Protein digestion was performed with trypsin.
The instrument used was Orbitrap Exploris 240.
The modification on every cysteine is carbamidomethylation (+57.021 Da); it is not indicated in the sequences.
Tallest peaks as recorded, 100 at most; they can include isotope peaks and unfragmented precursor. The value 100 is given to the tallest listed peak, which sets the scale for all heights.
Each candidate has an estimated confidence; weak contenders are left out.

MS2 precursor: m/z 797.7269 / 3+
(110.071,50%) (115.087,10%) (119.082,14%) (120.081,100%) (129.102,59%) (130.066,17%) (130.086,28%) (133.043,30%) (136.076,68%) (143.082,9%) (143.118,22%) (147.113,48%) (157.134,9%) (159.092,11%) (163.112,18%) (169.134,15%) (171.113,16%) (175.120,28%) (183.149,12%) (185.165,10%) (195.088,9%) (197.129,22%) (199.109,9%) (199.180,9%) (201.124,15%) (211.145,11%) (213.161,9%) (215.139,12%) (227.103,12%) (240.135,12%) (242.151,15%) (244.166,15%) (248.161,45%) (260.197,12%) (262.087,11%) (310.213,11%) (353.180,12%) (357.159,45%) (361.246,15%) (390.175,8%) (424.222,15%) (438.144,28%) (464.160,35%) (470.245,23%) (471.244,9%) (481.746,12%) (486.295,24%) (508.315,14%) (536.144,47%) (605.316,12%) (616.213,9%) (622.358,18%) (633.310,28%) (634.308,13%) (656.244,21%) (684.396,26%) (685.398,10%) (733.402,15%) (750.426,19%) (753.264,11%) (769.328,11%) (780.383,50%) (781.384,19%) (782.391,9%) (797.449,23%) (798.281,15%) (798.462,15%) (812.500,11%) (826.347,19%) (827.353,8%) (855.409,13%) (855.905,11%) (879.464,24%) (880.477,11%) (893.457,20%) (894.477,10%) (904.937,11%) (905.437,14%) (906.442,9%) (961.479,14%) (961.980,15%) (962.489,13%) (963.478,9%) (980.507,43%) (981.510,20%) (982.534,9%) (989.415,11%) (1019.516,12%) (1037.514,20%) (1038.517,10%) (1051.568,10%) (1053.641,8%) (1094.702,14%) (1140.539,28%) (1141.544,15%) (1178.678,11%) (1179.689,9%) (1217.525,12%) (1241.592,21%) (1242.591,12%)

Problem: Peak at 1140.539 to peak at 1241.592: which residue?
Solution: A difference of 101.053 is observed; it matches threonine (T), residue mass 101.048.

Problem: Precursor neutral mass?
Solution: 2390.159 Da, found by subtracting 1.00728 from the m/z and multiplying the difference by 3.

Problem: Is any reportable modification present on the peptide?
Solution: Negative.

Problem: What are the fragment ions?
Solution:
147.113 y1
248.161 y2
361.246 y3
508.315 y4
622.358 y5
750.426 y6
879.464 y7
1140.539 y9
1241.592 y10
961.479 y16^2
357.159 b3
470.245 b4
633.310 b5
780.383 b6
893.457 b7
980.507 b8
1037.514 b9
129.102 y1-18
130.086 y1-17
733.402 y6-17
963.478 y8-17
481.746 y8-18^2
1019.516 b9-18
133.043 a1
605.316 a5
143.118 internal GL-28
169.134 internal PV-28
171.113 internal GL
185.165 internal VL-28
197.129 internal PV
201.124 internal LS
213.161 internal VL
215.139 internal LT
262.087 internal TC
310.213 internal PVL
390.175 internal QNF
424.222 internal LYF
120.081 F immonium
136.076 Y immonium
471.244 b4 isotope
634.308 b5 isotope
781.384 b6 isotope
782.391 b6 2nd isotope
961.980 y16^2 isotope
962.489 y16^2 2nd isotope
981.510 b8 isotope
1038.517 b9 isotope
1141.544 y9 isotope
1242.591 y10 isotope

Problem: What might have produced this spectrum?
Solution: {"CPVLYFLSGLTCTEQNFITK": "99%"}
Probable second peptide in the scan: HGTECALGYLDLLEHVLVILQKPTPELK (4+, m/z 797.44): b2 195.088, y2 260.197, y4 486.295, b6 656.244, y6 684.396, b7 769.328, b9 989.415, y9 1053.641, b11 1217.525